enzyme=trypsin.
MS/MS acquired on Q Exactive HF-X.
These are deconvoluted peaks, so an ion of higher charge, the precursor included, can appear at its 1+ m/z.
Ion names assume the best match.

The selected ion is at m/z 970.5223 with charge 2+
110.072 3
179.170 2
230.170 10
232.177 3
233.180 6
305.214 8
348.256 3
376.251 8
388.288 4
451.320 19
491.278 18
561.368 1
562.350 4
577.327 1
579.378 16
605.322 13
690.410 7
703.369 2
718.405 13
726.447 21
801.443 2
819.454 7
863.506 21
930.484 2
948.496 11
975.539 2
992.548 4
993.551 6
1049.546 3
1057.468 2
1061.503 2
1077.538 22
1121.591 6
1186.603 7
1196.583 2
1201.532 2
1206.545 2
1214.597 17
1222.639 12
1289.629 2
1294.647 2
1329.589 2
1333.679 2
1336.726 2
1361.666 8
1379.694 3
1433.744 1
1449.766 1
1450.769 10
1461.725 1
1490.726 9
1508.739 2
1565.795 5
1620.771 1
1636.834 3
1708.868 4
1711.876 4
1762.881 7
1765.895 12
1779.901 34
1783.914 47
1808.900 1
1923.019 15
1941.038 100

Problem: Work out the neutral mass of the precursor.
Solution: 1939.030 Da, which is the difference m/z − 1.00728 multiplied by 2.

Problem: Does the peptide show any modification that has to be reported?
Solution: Yes. Modification(s): a TMTpro tag on the N-terminus and a TMTpro tag on K11.

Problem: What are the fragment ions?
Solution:
- 110.072: immonium H
- 305.214: intact tag
- 348.256: a1+
- 376.251: b1+
- 451.320: y1+
- 491.278: b2+
- 561.368: y2-H2O+
- 562.350: y2-NH3+
- 577.327: a3+
- 579.378: y2+
- 605.322: b3+
- 690.410: a4+
- 718.405: b4+
- 726.447: y3+
- 801.443: b5-H2O+
- 819.454: b5+
- 863.506: y4+
- 930.484: b6-H2O+
- 948.496: b6+
- 992.548: y5+
- 1049.546: a7+
- 1077.538: b7+
- 1121.591: y6+
- 1186.603: a8+
- 1196.583: b8-H2O+
- 1214.597: b8+
- 1222.639: y7+
- 1333.679: a9+
- 1361.666: b9+
- 1449.766: y9+

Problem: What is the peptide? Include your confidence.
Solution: [+304.2071]-ADNITEEHFQK[+304.2071] (prob. 0.99)

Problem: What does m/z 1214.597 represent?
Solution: m/z 1214.597 corresponds to b8+, i.e. the first 8 residues (ADNITEEH), charge 1+.

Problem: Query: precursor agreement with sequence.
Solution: The mass error is +0.2 ppm, as the calculated m/z is 970.5221.